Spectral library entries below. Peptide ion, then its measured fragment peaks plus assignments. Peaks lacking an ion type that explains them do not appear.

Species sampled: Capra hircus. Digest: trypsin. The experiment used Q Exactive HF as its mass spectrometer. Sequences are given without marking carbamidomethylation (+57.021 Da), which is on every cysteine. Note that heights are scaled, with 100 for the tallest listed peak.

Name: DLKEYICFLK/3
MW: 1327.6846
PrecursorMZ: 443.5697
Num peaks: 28
102.0553 9 Imm-E
120.0809 100 Imm-F
129.1023 75 y_1-H2O
133.0429 27 Imm-C(cam)
136.0757 86 Imm-Y
147.1127 70 y_1
201.1233 63 a_2
229.1185 4 b_2
240.1340 8 internal KE-H2O
258.1446 4 internal KE
260.1969 43 y_2
280.1115 26 internal CF-CO
284.1519 3 y_4++
308.1062 32 internal CF
339.2017 3 b_3-H2O
407.2650 19 y_3
468.2454 14 b_4-H2O
486.2560 22 b_4
534.2928 4 internal LKEY
542.2818 3 y_8-NH3++
550.7918 4 y_8++
567.2956 70 y_4
621.3243 3 a_5
631.3069 10 b_5-H2O
649.3196 27 b_5
680.3809 3 y_5
762.4033 2 b_6
843.4427 3 y_6
Posterior probability: 99%

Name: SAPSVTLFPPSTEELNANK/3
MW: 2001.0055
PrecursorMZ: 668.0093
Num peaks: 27
147.1127 14 y_1
244.1289 6 y_2-NH3
261.1556 12 y_2
266.1497 20 internal PSV-H2O
282.1447 6 internal PPS
284.1602 10 internal PSV
355.1972 5 internal APSV
362.2074 4 internal TLF
385.2078 10 internal PSVT
424.2205 6 b_5-H2O
498.2915 13 internal PSVTL
512.2354 4 internal PPSTE
525.2676 5 b_6-H2O
551.7720 18 y_10++
559.3201 8 y_5
591.2924 14 y_11-H2O++
600.2986 100 y_11++
638.3515 7 b_7-H2O
641.2780 7 internal PPSTEE
645.3607 21 internal PSVTLF
688.3627 12 y_6
817.4047 5 y_7
918.4514 10 y_8
1005.4836 12 y_9
1084.5295 6 y_10-H2O
1102.5269 36 y_10
1199.5894 22 y_11
Posterior probability: 98%

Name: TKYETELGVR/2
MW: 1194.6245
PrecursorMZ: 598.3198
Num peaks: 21
84.0813 37 Imm-K-NH3
136.0756 11 Imm-Y
175.1188 15 y_1
212.1391 15 b_2-H2O
230.1497 45 b_2
265.1178 2 internal YE-CO
293.1128 4 internal YE
331.2088 7 y_3
375.2019 6 b_3-H2O
393.2126 11 b_3
427.2666 2 y_4-NH3
444.2924 10 y_4
522.2576 2 b_4
547.7958 12 y_9++
573.3350 5 y_5
589.3146 3 p-H2O++
674.3823 24 y_6
785.4149 3 y_7-H2O
803.4238 31 y_7
948.4810 3 y_8-H2O
966.4881 100 y_8
Posterior probability: 99%

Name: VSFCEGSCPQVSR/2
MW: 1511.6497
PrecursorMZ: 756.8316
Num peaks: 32
120.0808 100 Imm-F
133.0429 25 Imm-C(cam)
159.1126 12 a_2
187.1076 16 b_2
262.1505 38 y_2
280.1110 7 internal FC-CO
290.0798 16 internal CE
308.1059 19 internal FC
316.1651 23 b_3-H2O
347.1011 7 internal CEG
361.2190 11 y_3
395.1372 6 internal SFC
437.1479 4 internal FCE
466.2126 1 a_4
489.2766 4 y_4
494.2066 2 b_4
524.1797 3 internal SFCE
569.3019 4 y_5-NH3
581.2423 5 y_10-H2O++
586.3298 53 y_5
590.2464 9 y_10++
729.3326 1 y_6-NH3
746.3601 25 y_6
833.3912 21 y_7
872.4022 4 y_8-H2O
890.4135 80 y_8
1001.4466 7 y_9-H2O
1019.4561 65 y_9
1161.4806 1 y_10-H2O
1179.4862 33 y_10
1326.5593 7 y_11
1413.5880 4 y_12
Posterior probability: 99%

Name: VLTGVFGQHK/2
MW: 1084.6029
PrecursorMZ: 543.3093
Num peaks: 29
84.0812 31 Imm-K-NH3
86.0968 100 Imm-L/I
101.0712 9 Imm-Q
110.0714 11 Imm-H
120.0808 31 Imm-F
129.1022 43 y_1-H2O
147.1125 23 y_1
185.1646 42 a_2
213.1594 20 b_2
240.1337 3 internal TGV-H2O
258.1445 6 internal TGV
266.1604 4 y_2-H2O
284.1715 9 y_2
314.2070 2 b_3
353.2174 2 b_4-H2O
358.1972 1 y_6++
371.2282 2 b_4
428.2261 2 y_8-H2O++
437.2307 6 y_8++
469.2515 5 y_4
484.7696 3 y_9-H2O++
493.7732 2 y_9++
534.3002 2 p-H2O++
616.3190 12 y_5
715.3903 2 y_6
772.4075 7 y_7
802.4398 2 b_8
855.4447 2 y_8-H2O
873.4563 15 y_8
Posterior probability: 99%

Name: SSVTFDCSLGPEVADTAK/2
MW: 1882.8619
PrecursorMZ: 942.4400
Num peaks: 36
147.1127 15 y_1
175.0713 16 b_2
201.1230 18 y_2-NH3
218.1497 6 y_2
221.1284 16 internal TF-CO
249.1229 11 internal TF
256.1289 41 b_3-H2O
270.1443 10 internal SVT-H2O
274.1396 13 b_3
284.1234 3 internal GPE
288.1549 8 internal SVT
319.1970 17 y_3
355.1970 3 internal SLGP
357.1764 32 b_4-H2O
364.1493 20 internal TFD
375.1867 25 b_4
383.1924 6 internal GPEV
423.1322 6 internal FDC
434.2239 25 y_4
504.2449 9 b_5-H2O
505.2614 34 y_5
512.2353 3 internal PEVAD
604.3304 12 y_6
619.2755 4 b_6-H2O
637.2823 4 b_6
812.4131 3 y_8-H2O
830.4247 36 y_8
869.4344 3 y_9-H2O
887.4468 100 y_9
1000.5329 26 y_10
1087.5626 28 y_11
1247.5914 33 y_12
1344.6151 3 y_13-H2O
1362.6183 36 y_13
1509.6853 25 y_14
1610.7433 12 y_15
Posterior probability: 99%